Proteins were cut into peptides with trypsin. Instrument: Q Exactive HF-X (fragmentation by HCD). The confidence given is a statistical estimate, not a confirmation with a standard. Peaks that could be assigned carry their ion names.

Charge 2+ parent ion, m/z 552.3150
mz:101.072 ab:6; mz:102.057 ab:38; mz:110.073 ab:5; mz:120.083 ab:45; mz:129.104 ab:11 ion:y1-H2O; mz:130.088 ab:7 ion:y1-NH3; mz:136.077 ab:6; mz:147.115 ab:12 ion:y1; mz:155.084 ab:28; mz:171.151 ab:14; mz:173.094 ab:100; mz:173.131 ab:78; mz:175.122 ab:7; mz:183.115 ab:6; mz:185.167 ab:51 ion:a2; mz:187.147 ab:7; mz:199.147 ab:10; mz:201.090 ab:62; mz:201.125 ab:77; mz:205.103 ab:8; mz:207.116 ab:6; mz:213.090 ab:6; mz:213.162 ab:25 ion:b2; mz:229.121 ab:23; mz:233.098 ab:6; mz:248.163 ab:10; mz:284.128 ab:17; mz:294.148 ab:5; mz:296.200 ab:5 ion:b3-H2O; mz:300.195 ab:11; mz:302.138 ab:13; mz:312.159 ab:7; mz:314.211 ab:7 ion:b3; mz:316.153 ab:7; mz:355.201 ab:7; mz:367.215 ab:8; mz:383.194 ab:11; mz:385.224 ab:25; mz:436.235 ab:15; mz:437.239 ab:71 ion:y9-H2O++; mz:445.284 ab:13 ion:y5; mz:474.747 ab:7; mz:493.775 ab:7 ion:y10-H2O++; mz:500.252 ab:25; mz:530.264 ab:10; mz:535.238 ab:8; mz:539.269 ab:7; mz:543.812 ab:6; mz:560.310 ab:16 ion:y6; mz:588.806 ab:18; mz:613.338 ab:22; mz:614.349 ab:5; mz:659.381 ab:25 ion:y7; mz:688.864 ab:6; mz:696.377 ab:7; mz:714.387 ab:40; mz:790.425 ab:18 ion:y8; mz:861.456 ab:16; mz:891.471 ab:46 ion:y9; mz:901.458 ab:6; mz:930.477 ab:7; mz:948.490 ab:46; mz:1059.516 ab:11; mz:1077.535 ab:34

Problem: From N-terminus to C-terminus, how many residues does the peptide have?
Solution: Number of residues: 11.

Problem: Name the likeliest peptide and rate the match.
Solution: VLTMVDGGALK
Confidence: almost certain, 99%
Close rivals: n/a

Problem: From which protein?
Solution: DEAD/DEAH box helicase (KII88_08825, A0AB35G1P2, Leuconostoc gelidum), residues 125 to 135; it is shared, with other genes numbering 2.